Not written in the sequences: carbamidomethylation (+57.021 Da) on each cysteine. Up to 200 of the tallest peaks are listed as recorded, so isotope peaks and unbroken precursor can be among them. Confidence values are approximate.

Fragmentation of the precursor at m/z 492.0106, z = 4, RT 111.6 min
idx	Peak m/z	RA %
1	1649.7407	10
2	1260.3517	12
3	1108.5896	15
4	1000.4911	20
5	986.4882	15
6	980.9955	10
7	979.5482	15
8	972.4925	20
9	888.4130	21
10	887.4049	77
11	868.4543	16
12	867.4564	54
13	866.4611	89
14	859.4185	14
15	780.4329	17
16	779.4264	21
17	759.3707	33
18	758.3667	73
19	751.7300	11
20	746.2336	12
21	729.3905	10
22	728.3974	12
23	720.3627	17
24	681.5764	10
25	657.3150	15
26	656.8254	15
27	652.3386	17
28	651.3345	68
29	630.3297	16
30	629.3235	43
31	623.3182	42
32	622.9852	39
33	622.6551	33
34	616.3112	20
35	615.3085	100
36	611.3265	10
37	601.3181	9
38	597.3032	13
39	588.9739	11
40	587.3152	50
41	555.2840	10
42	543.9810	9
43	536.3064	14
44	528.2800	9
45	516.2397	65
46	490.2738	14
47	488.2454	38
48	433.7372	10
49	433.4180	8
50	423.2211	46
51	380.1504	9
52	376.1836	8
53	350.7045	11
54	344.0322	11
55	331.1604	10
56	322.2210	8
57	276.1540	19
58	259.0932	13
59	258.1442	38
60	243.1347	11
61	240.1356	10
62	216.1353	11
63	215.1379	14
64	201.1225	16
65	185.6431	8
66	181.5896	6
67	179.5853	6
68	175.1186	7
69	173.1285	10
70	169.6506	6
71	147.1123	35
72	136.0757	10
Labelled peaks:
147.1123 y1+ +K
276.1540 y2+ +E
423.2211 y3+ +F
536.3064 y4+ +L
651.3345 y5+ +D
779.4264 y6+ +K
866.4611 y7+ +S
433.7372 y7++
979.5482 y8+ +L
490.2738 y8++
1108.5896 y9+ +E
588.9739 y14+++
622.6551 y15+++ +T
201.1225 b2+ +VT
615.3085 b5+ +REE
728.3974 b6+ +L
986.4882 b8+ +EE
258.1442 y2-H2O+
597.3032 b5-H2O+
173.1285 a2+
587.3152 a5+
215.1379 internal EL-CO
216.1353 internal SK
243.1347 internal EL
259.0932 internal EE
331.1604 internal SKD
376.1836 internal DLF
516.2397 internal TREE
528.2800 internal REEL
616.3112 b5+ M+1
622.9852 y15+++ M+1
623.3182 y15+++ M+2
652.3386 y5+ M+1
780.4329 y6+ M+1
Top hit: VTREELEELSKDLFEK
Probability: 99%
Mods: none
Backbone bonds with an ion: 13 of 15
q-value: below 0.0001
From protein: Hypoxia up-regulated protein 1 (MEDL_67483, A0A8S3VM98)
Position in protein: 307-322
Species: Mytilus edulis
Stretches of unproven order: R3-E5

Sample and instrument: Sample organism: Mytilus edulis. Experimental condition: material: digestive gland mitochondria; extract: phosphoprotein enrichment; treatment: normoxic control. Digestion enzyme: trypsin. Recorded on Q Exactive.